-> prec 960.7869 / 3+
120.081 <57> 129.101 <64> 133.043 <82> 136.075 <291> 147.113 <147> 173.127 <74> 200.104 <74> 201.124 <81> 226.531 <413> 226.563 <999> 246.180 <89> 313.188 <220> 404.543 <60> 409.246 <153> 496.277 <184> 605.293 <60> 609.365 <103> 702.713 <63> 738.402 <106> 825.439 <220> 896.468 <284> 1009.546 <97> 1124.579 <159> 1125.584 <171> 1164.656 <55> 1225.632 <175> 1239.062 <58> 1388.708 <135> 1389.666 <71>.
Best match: QAILSETGGGETTSC(cam)YTDLASELSYVK
P(correct): 99%
Modifications: carbamidomethylation on C15 | Elemental formula: C122H194N30O48S | Monoisotopic mass: 2879.3382 Da | Error: +0.2 ppm | Explained intensity: 61% | Cleavages seen: 14 of 26 | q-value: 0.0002 | Precursor neutral mass: 2879.339 Da
Assignments:
- imm Y, 136.075
- y8, 896.468
- b3, 313.188
- y7, 825.439
- y4, 496.277
- y11, 1225.632
- y10 isotope, 1125.584
- y10, 1124.579
- y3, 409.246
- y1, 147.113
- y12, 1388.708
- y6, 738.402
- y5, 609.365
- y9, 1009.546
- y2, 246.180
- imm C(cam), 133.043
- internal-LS, 201.124
- b2, 200.104
- internal-LS-CO, 173.127
- y1-H2O, 129.101

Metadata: Derived from Fomitopsis pinicola. The peptides come from proteins digested with trypsin. Acquisition instrument: Orbitrap Exploris 480.